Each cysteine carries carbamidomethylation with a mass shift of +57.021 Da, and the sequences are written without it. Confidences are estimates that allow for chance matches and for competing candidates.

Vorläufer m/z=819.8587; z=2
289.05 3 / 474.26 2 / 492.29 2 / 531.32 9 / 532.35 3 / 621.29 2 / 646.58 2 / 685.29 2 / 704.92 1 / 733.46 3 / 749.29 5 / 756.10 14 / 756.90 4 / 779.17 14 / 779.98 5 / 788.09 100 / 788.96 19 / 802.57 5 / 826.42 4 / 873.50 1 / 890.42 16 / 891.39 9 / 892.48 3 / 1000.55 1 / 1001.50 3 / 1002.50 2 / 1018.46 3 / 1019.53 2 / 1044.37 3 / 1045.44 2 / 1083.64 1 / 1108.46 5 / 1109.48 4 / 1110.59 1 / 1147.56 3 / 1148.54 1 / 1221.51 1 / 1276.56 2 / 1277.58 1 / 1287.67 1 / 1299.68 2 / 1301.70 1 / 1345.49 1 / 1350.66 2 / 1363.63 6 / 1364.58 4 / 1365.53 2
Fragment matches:
289.05 → y2 +NR
531.32 → y4 +LE
890.42 → y7 +PM(ox)D
1018.46 → y8 +Q
1147.56 → y9 +E
1276.56 → y10 +E
1363.63 → y11 +S
492.29 → b4
621.29 → b5 +E
749.29 → b6 +Q
1108.46 → b9 +PM(ox)D
1221.51 → b10 +L
1350.66 → b11 +E
1001.50 → y8-NH3
474.26 → b4-H2O
532.35 → y4 isotope
891.39 → y7 isotope
1019.53 → y8 isotope
1109.48 → b9 isotope
1148.54 → y9 isotope
1277.58 → y10 isotope
1364.58 → y11 isotope
Rank 1: M(ox)KSEEQPM(ox)DLENR (very strong)
Modifications: oxidation on M1 and oxidation on M8
Backbone bonds with an ion: 8 of 12
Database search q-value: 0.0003
Protein: Remodeling and spacing factor 1 (RSF1, Q96T23)
Position in protein: 253-265
Precursor neutral mass: 1637.703 Da

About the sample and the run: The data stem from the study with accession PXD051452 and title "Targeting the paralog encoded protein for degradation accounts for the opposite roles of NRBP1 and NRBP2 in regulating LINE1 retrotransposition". The sample comes from Homo sapiens. The study asks how the paralogous pseudokinases NRBP1 and NRBP2 regulate LINE1 retrotransposition. Endogenous NRBP1/2 was immunoprecipitated from MCF-7 cells with an antibody recognising both proteins and compared with a normal rabbit IgG control, in three replicates, to define the interactome. The protease used was trypsin. Fragment masses are of low resolution, good to about 0.5 m/z.